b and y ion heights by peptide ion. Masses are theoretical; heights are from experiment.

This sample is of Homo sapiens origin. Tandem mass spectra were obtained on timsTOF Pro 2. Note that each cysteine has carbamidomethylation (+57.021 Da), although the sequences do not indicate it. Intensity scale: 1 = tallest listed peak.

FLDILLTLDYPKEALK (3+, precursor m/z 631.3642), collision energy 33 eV
261.160   0.157 "b2"
331.234   0.314 "y3"
376.187   0.571 "b3"
424.747   0.943 "y7 2+"
460.277   0.329 "y4"
489.271   0.571 "b4"
538.803   0.329 "y9 2+"
589.327   0.643 "y10 2+"
602.355   0.743 "b5"
685.424   0.414 "y6"
702.411   0.157 "y12 2+"
816.466   1.000 "y14 2+"
848.488   0.343 "y7"
963.515   0.786 "y8"
1076.599   0.357 "y9"
1177.646   0.829 "y10"
1290.730   0.986 "y11"

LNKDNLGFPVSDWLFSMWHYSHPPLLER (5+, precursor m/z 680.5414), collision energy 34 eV
228.134   0.124 "b2"
304.162   0.536 "y2"
362.721   0.670 "y6 2+"
417.246   0.835 "y3"
471.256   0.124 "b4"
585.299   0.402 "b5"
624.828   0.278 "y10 2+"
627.382   1.000 "y5"
698.383   0.124 "b6"
724.435   0.577 "y6"
755.405   0.526 "b7"
783.388   0.464 "y12 2+"
826.904   0.320 "y13 2+"
861.494   0.258 "y7"
900.438   0.577 "y14 2+"
902.473   0.330 "b8"
948.526   0.361 "y8"
956.980   0.691 "y15 2+"
1050.020   0.258 "y16 2+"
1107.533   0.103 "y17 2+"
1111.589   0.340 "y9"
1151.049   0.247 "y18 2+"
1248.648   0.124 "y10"
1652.800   0.124 "y13"

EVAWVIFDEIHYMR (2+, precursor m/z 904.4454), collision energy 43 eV
300.155   0.524 "b3"
486.235   1.000 "b4"
606.282   0.349 "y4"
698.387   0.333 "b6"
1110.504   0.175 "y8"
1223.588   0.444 "y9"
1322.656   0.159 "y10"

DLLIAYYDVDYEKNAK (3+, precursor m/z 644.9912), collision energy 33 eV
229.118   0.127 "b2"
332.193   0.764 "y3"
342.202   1.000 "b3"
455.286   0.500 "b4"
460.288   0.218 "y4"
483.748   0.700 "y8 2+"
541.262   1.000 "y9 2+"
589.330   0.536 "y5"
622.793   0.400 "y10 2+"
704.325   0.409 "y11 2+"
739.844   0.782 "y12 2+"
752.394   0.209 "y6"
796.386   0.100 "y13 2+"
867.421   0.400 "y7"
966.489   0.091 "y8"
967.477   0.400 "b8"
1081.516   0.455 "y9"
1244.579   0.500 "y10"
1478.680   0.091 "y12"

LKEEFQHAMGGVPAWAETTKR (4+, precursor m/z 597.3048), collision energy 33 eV
317.680   0.568 "y5 2+"
353.198   0.453 "y6 2+"
404.262   0.221 "y3"
446.238   0.116 "y7 2+"
456.732   0.305 "b7 2+"
492.251   0.179 "b8 2+"
505.309   1.000 "y4"
530.283   0.516 "y9 2+"
579.817   0.411 "y10 2+"
614.793   0.284 "b11 2+"
634.352   0.589 "y5"
664.327   0.105 "b12 2+"
705.389   0.558 "y6"
712.853   0.263 "b13 2+"
891.468   0.105 "y7"
962.505   0.105 "y8"
983.495   0.211 "b8"
1059.558   0.737 "y9"
1228.578   0.589 "b11"
1327.646   0.221 "b12"

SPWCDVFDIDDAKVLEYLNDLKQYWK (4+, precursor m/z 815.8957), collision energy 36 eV
371.171   0.212 "b3"
376.708   0.097 "y5 2+"
433.250   0.717 "y6 2+"
490.764   0.487 "y7 2+"
496.255   0.496 "y3"
531.202   0.389 "b4"
547.785   0.664 "y8 2+"
604.327   0.345 "y9 2+"
624.314   0.089 "y4"
646.229   0.327 "b5"
685.859   0.442 "y10 2+"
745.297   0.257 "b6"
750.380   0.531 "y11 2+"
752.409   0.442 "y5"
806.922   1.000 "y12 2+"
856.456   0.221 "y13 2+"
881.411   0.363 "b15 2+"
892.366   0.248 "b7"
920.504   0.239 "y14 2+"
956.022   0.089 "y15 2+"
980.520   0.089 "y7"
1007.393   0.230 "b8"
1027.464   0.805 "b17 2+"
1071.049   0.381 "y17 2+"
1084.006   0.195 "b18 2+"
1120.477   0.097 "b9"
1141.028   0.106 "b19 2+"
1185.105   0.097 "y19 2+"
1198.541   0.230 "b20 2+"
1207.647   0.469 "y9"
1255.083   0.257 "b21 2+"
1258.639   0.513 "y20 2+"
1350.531   0.310 "b11"
1365.687   0.310 "y22 2+"
1421.568   0.177 "b12"
1499.753   0.097 "y11"

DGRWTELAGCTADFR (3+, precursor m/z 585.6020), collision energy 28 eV
322.187   1.000 "y2"
329.157   0.513 "b3"
373.167   0.359 "b6 2+"
429.709   0.308 "b7 2+"
437.214   0.325 "y3"
508.251   0.547 "y4"
515.236   0.470 "b4"
609.299   0.402 "y5"
616.284   0.197 "b5"
745.326   0.932 "b6"
769.330   0.231 "y6"
826.351   0.316 "y7"
858.410   0.231 "b7"
897.388   0.667 "y8"
929.448   0.239 "b8"
986.469   0.299 "b9"
1010.472   0.179 "y9"
1146.500   0.513 "b10"

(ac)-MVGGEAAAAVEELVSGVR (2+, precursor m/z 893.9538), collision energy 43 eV
273.127   0.921 "b2"
387.170   1.000 "b4"
587.249   0.294 "b6"
658.286   0.863 "b7"
888.479   0.431 "y8"
987.547   0.216 "y9"
1129.621   0.882 "y11"
1200.658   0.921 "y12"
1271.695   0.196 "y13"

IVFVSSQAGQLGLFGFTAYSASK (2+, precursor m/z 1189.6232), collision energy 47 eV
360.228   0.404 "b3"
392.214   0.807 "y4"
555.277   0.807 "y5"
626.314   0.263 "y6"
633.361   0.193 "b6"
727.362   0.895 "y7"
761.419   0.175 "b7"
832.456   0.491 "b8"
889.478   1.000 "b9"
931.452   0.684 "y9"
1017.536   0.421 "b10"
1078.520   0.474 "y10"
1130.620   0.368 "b11"
1191.604   0.631 "y11"
1248.626   0.211 "y12"
1300.726   0.368 "b13"
1361.710   0.438 "y13"
1447.794   0.614 "b14"
1546.790   0.193 "y15"

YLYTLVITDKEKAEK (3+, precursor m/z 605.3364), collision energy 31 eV
277.155   0.387 "b2"
347.193   0.218 "y3"
474.753   0.185 "y8 2+"
475.287   0.274 "y4"
531.295   1.000 "y9 2+"
580.830   0.226 "y10 2+"
604.330   0.194 "y5"
637.372   0.637 "y11 2+"
687.896   0.476 "y12 2+"
732.425   0.500 "y6"
753.418   0.218 "b6"
769.427   0.395 "y13 2+"
769.927   0.387 "b13 2+"
825.969   0.177 "y14 2+"
847.452   0.218 "y7"
948.500   0.387 "y8"
1061.584   0.089 "y9"
1160.652   0.347 "y10"
1273.736   0.218 "y11"
1374.784   0.169 "y12"

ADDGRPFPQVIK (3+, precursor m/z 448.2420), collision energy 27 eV
359.265   0.705 "y3"
487.324   0.295 "y4"
521.314   1.000 "y9 2+"
542.265   0.295 "b10 2+"
578.827   0.398 "y10 2+"
584.377   0.284 "y5"
612.274   0.114 "b6"
636.341   0.545 "y11 2+"
759.342   0.670 "b7"
828.498   0.273 "y7"
856.395   0.136 "b8"
984.599   0.534 "y8"

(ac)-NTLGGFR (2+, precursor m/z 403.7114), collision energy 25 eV
322.187   0.108 "y2"
379.209   0.108 "y3"
436.230   1.000 "y4"
632.304   0.165 "b6"
650.362   0.120 "y6"

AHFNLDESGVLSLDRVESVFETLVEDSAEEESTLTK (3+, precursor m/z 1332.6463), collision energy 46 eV
462.292   0.490 "y4"
470.215   0.784 "b4"
549.324   0.196 "y5"
583.299   0.510 "b5"
678.367   0.196 "y6"
807.409   0.216 "y7"
936.452   0.902 "y8"
941.968   0.510 "b17 2+"
1007.489   0.490 "y9"
1035.019   0.412 "b19 2+"
1173.074   1.000 "b21 2+"
1209.548   0.196 "y11"
1223.598   0.216 "b22 2+"
1280.140   0.412 "b23 2+"
1338.591   0.471 "y12"
1394.195   0.510 "b25 2+"
1407.182   0.765 "y25 2+"
1651.791   0.216 "y15"